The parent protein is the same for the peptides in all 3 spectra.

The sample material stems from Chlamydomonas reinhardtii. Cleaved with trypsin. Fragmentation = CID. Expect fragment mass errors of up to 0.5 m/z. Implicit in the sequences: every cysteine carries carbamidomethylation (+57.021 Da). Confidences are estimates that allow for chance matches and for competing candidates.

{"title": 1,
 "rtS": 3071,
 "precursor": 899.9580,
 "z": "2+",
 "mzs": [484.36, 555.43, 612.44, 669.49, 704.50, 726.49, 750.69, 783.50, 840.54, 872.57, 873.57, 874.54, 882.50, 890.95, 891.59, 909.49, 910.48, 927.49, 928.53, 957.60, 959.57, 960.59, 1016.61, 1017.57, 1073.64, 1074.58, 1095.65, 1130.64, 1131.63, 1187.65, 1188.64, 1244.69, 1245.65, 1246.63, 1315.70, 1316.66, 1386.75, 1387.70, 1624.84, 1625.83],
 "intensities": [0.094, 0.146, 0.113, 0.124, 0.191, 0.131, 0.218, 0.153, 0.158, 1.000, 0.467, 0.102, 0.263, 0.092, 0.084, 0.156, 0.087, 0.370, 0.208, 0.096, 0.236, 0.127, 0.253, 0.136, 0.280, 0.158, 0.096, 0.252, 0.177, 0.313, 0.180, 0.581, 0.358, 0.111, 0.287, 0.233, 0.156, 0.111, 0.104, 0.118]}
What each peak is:
y6: 704.50
y8: 872.57
y9: 959.57
y10: 1016.61
y11: 1073.64
y12: 1130.64
y13: 1187.65
y14: 1244.69
y15: 1315.70
y16: 1386.75
y17^2: 750.69
b5: 484.36
b6: 555.43
b7: 612.44
b8: 669.49
b9: 726.49
b10: 783.50
b11: 840.54
b12: 927.49
b14: 1095.65
b19: 1624.84
b12-18: 909.49
precursor-18^2: 890.95
y8 13C: 873.57
b12-18 13C: 910.48
b12 13C: 928.53
y9 13C: 960.59
y10 13C: 1017.57
y11 13C: 1074.58
y12 13C: 1131.63
y13 13C: 1188.64
y14 13C: 1245.65
y15 13C: 1316.66
y16 13C: 1387.70
b19 13C: 1625.83
Interpretation: DAILAAGGGGGSPAGDMLLR
Reliability: confident
Also possible: none

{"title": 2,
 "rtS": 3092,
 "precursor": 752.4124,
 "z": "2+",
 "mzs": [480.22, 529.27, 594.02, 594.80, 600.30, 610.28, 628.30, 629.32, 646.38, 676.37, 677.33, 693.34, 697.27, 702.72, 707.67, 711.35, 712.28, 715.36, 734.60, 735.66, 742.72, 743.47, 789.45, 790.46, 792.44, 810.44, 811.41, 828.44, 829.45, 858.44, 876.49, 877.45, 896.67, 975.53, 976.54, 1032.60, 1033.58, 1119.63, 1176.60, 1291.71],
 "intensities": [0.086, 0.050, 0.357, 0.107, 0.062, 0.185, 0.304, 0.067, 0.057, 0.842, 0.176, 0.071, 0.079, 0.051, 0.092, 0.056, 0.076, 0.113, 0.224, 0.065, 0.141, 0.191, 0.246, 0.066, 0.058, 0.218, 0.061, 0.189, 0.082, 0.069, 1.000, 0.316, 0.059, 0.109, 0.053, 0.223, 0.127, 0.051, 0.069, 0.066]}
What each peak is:
y4: 480.22
y6: 676.37
y7: 789.45
y8: 876.49
y9: 975.53
y10: 1032.60
y11: 1119.63
y12: 1176.60
y13: 1291.71
y13^2: 646.38
b6: 529.27
b7: 628.30
b8: 715.36
b9: 828.44
y8-18: 858.44
b7-18: 610.28
b8-18: 697.27
b9-18: 810.44
a7: 600.30
precursor-18^2: 743.47
b7 13C: 629.32
y6 13C: 677.33
y7 13C: 790.46
b9-18 13C: 811.41
b9 13C: 829.45
y8 13C: 877.45
y9 13C: 976.54
y10 13C: 1033.58
Interpretation: VLDGSGVSLPVFASR
Reliability: confident
Also possible: none

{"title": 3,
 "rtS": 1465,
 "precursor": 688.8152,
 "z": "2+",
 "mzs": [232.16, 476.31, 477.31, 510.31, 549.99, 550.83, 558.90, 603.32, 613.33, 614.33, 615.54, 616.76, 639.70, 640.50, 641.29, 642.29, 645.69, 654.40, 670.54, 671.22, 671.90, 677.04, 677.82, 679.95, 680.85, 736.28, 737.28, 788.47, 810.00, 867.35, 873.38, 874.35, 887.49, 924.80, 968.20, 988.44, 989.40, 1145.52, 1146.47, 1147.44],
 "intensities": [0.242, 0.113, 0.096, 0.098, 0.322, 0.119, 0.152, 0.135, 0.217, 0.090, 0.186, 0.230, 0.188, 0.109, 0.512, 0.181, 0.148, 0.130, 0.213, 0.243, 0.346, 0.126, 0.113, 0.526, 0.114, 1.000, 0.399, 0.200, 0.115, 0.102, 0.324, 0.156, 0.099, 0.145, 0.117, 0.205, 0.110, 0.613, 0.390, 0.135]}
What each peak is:
y2: 232.16
y4: 510.31
y6: 736.28
y7: 873.38
y8: 988.44
y9^2: 558.90
y10^2: 615.54
b5: 641.29
b7: 867.35
b9: 1145.52
y9-18^2: 549.99
a4: 476.31
a5: 613.33
precursor-18^2: 679.95
b5 13C: 642.29
y6 13C: 737.28
y7 13C: 874.35
y8 13C: 989.40
b9 13C: 1146.47
Interpretation: FLQDHPEYDGR
Reliability: confident
Also possible: none

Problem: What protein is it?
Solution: tripeptidyl-peptidase II (CHLRE_16g675350v5, A0A2K3CVF8).

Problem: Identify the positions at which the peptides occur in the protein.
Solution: FLQDHPEYDGR (110-120), VLDGSGVSLPVFASR (1076-1090), DAILAAGGGGGSPAGDMLLR (1092-1111).

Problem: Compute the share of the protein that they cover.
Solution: 46 out of 1492 residues (3%).